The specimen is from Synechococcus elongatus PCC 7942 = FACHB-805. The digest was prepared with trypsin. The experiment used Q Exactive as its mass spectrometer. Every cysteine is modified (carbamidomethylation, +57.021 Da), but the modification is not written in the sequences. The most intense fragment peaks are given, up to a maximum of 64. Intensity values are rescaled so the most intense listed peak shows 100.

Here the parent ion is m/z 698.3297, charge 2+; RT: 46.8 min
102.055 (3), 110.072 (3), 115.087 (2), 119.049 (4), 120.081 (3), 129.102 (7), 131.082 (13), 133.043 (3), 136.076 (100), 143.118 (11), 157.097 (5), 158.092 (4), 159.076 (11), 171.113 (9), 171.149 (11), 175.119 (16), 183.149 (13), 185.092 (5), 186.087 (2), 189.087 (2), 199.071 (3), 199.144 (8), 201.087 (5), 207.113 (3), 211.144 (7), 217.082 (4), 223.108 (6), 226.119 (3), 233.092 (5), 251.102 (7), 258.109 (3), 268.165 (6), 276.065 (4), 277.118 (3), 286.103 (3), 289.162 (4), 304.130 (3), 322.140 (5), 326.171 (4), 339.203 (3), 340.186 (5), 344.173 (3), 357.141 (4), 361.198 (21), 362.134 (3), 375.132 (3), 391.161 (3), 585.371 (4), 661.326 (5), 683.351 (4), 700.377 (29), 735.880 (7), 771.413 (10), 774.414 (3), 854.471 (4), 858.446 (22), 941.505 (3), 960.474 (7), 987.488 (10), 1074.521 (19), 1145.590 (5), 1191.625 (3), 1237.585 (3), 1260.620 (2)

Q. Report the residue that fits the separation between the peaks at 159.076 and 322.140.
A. The gap amounts to 163.064; the matching residue is tyrosine (Y) at residue mass 163.063.

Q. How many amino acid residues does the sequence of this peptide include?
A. 12 residues long.

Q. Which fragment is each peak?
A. y1+ +R at 175.119 | y2+ +W at 361.198 | y5+ +PLE at 700.377 | y6+ +A at 771.413 | y7+ +S at 858.446 | y8+ +E at 987.488 | y9+ +S at 1074.521 | y10+ +Y at 1237.585 | b2+ +SA at 159.076 | b3+ +Y at 322.140 | y1-NH3+ at 158.092 | y2-NH3+ at 344.173 | y5-NH3+ at 683.351 | b3-H2O+ at 304.130 | b4-H2O+ at 391.161 | a2+ at 131.082 | int PL-CO at 183.149 | int SE-CO at 189.087 | int SE-H2O at 199.071 | int PL at 211.144 | int SE at 217.082 | int YS-CO at 223.108 | int YS-H2O at 233.092 | int YS at 251.102 | int PLE at 340.186 | Imm-E at 102.055 | Imm-Y at 136.076

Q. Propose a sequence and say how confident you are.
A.
- SAYSESAPLEWR, 0.99

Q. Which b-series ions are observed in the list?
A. b2 and b3.

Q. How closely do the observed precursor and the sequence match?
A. Theory gives m/z 698.3306; the error is then -1.3 ppm.

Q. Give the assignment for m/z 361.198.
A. That's y2+ at m/z 361.198, in other words the last 2 residues (WR), charge 1+.

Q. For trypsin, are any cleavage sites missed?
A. None present.